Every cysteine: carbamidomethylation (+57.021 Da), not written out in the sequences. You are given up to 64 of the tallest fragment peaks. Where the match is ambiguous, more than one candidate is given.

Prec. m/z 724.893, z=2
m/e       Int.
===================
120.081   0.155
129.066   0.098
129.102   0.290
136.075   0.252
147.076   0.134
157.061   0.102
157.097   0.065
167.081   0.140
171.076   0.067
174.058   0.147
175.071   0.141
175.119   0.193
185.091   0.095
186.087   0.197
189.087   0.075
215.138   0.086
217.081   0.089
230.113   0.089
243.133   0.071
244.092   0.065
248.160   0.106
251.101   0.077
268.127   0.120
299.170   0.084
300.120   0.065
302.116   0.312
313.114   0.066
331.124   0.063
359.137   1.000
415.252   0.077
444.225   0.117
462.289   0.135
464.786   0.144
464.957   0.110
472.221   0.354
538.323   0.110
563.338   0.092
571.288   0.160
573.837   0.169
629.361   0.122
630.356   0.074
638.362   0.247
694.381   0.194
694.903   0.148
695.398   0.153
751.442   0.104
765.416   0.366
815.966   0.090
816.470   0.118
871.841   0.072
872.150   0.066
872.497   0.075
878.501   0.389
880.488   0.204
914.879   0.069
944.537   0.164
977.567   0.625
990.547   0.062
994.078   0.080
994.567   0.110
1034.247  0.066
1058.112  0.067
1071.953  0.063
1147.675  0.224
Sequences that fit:
1. [+42.0106]-MQGIVIAMTTITK [firm, 99%]
Mods: acetylation on the N-terminus
Elemental formula: C63H113N15O19S2
Theoretical neutral mass: 1447.7779 Da
Matched intensity: 51%
Organism: Homo sapiens
Precursor neutral mass: 1447.771 Da
Residues whose order the peaks leave open: T10-I11, T12-K13
Explained peaks:
mz,ion
248.160,y2
462.289,y4
563.338,y5
694.381,y6
765.416,y7
878.501,y8
977.567,y9
1147.675,y11
174.058,b1
302.116,b2
359.137,b3
472.221,b4
571.288,b5
129.102,y1-18
629.361,y12-18^2
444.225,a4
186.087,internal-QG
215.138,internal-TI
299.170,internal-QGI

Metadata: Sampled organism(s): Homo sapiens. Note that fragmentation was by HCD.